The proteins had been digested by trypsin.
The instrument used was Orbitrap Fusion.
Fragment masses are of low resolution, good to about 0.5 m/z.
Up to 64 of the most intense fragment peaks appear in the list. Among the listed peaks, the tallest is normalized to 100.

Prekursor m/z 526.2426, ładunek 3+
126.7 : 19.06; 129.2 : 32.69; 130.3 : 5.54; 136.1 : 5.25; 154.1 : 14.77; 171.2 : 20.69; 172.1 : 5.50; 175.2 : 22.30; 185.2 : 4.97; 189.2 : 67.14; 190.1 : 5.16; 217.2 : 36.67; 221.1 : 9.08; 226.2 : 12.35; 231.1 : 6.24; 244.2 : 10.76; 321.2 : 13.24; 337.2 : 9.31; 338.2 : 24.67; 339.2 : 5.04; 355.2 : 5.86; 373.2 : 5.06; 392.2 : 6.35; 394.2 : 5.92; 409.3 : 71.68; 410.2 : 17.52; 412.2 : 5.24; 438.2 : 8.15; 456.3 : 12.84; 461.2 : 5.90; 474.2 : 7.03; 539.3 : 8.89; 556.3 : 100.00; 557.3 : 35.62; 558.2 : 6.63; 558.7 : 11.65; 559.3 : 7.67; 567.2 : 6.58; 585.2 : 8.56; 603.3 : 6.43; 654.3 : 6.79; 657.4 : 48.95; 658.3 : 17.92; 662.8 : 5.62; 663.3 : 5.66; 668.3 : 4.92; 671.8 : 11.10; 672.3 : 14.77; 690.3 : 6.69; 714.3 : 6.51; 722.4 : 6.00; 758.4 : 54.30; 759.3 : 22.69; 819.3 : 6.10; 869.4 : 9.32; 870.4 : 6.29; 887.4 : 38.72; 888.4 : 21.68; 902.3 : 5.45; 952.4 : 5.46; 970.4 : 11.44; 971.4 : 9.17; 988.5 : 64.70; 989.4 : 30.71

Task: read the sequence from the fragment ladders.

With a charge of 3+, the precursor at m/z 526.2426 amounts to 1575.706 Da as a neutral molecule.

y ions in order from the C-terminus, measured from water plus a proton (19.018):
y1 175.2: +156.2 = R
y2 338.2: +163.0 = Y
y3 409.3: +71.1 = A
y4 556.3: +147.0 = F
y5 657.4: +101.1 = T
y6 758.4: +101.0 = T
y7 887.4: +129.0 = E
y8 988.5: +101.1 = T
Spacing between the final y ion and MH+: 588.2 = an unread stretch

b series read N-terminus first; origin at a proton (1.007):
b2 217.2: +216.2 = possibly D + T, or E + S
b4 461.2: +244.0 = possibly D + E, or F + P, or L/I + M, or M(+15.99) + P
b6 690.3: +229.1 = possibly D + N, or K/Q + T
b7 819.3: +129.0 = E

The complement of y 988.5 lies 128.0 from b 461.2: K/Q

Partial sequence: <216.2><244.0>(K/Q)TETTFAYR.

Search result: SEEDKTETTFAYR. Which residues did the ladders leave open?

The gap of 216.2 is SE, calculated 216.075.
The gap of 244.0 is ED, calculated 244.070.
Peptide mass: 1575.705 Da (calculated).

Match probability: 0.99
Interpreted peaks:
m/z 136.1: Y immonium
m/z 175.2: y1
m/z 189.2: a2
m/z 217.2: b2
m/z 321.2: y2-NH3
m/z 338.2: y2
m/z 392.2: y3-NH3
m/z 409.3: y3
m/z 461.2: b4
m/z 539.3: y4-NH3
m/z 556.3: y4
m/z 557.3: y4 M+1
m/z 558.7: y9^2
m/z 585.2: b10^2
m/z 657.4: y5
m/z 658.3: y5 M+1
m/z 671.8: y11-H2O^2
m/z 672.3: b6-H2O or y11-NH3^2
m/z 690.3: b6
m/z 758.4: y6
m/z 759.3: y6 M+1
m/z 819.3: b7
m/z 887.4: y7
m/z 888.4: y7 M+1
m/z 902.3: b8-H2O
m/z 988.5: y8
m/z 989.4: y8 M+1